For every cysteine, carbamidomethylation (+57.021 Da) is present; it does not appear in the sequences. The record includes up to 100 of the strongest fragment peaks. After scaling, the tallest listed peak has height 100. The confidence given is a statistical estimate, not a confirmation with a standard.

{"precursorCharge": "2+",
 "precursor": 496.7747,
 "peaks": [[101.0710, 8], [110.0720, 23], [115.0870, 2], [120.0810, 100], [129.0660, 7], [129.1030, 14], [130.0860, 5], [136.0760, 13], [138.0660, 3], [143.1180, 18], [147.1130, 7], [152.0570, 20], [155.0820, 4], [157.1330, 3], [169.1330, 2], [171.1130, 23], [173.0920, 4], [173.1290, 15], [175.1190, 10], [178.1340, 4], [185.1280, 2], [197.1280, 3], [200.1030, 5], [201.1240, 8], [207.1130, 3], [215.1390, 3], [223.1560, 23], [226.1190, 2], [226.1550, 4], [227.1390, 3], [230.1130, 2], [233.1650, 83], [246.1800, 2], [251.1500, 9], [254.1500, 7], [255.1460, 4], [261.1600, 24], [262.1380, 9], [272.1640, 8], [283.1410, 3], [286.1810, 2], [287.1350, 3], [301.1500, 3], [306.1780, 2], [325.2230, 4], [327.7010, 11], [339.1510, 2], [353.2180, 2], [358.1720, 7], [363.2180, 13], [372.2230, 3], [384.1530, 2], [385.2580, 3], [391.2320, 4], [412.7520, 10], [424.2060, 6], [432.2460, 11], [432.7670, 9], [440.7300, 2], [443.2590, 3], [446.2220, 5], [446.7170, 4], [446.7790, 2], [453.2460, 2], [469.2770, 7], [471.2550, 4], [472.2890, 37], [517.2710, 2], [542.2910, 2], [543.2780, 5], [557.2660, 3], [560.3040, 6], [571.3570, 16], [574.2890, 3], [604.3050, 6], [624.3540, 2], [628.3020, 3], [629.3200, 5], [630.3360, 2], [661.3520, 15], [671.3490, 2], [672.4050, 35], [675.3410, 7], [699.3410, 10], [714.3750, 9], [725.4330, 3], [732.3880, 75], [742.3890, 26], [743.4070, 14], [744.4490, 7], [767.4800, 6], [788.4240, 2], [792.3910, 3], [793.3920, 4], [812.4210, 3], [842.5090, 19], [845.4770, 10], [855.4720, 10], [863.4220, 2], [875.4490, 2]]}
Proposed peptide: FLATQGIDK (confidence 99%)
Chemical formula: C45H73N11O14
Calculated mass: 991.5338 Da
Share of listed intensity explained: 40%
Bonds covered: 7 of 8
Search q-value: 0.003
Protein: Thiol:disulfide interchange protein (BTH_I0353, Q2T1N8)
Position in protein: 135-143
Protein's organism: Burkholderia thailandensis
Precursor neutral mass: 991.535 Da
Order taken from the database: G6-I7
Assignments:
  147.11 y1
  262.14 y2
  432.25 y4
  560.30 y5
  661.35 y6
  732.39 y7
  845.48 y8
  261.16 b2
  129.10 y1-18
  130.09 y1-17
  542.29 y5-18
  543.28 y5-17
  233.17 a2
  283.14 ATQ-18 internal
  287.14 TQG internal
  301.15 ATQ internal
  358.17 ATQG internal
  101.07 Imm-Q
  120.08 Imm-F

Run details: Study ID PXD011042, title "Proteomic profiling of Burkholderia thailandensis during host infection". The study's record names Homo sapiens and Burkholderia thailandensis. The study applies BONCAT labelling (azidonorleucine incorporated through an engineered methionyl-tRNA synthetase, then biotin click chemistry and streptavidin enrichment) to Burkholderia thailandensis. It profiles the bacterial proteome during infection of A549 human lung epithelial cells and compares it with bacterial monoculture in LB. Input lysates and enriched eluates were analysed, with three biological replicates per condition for the quantitative comparison. The sample: extract: total lysate (input); fraction: gel band 9. Cleavage enzyme: trypsin. The instrument used was Q Exactive.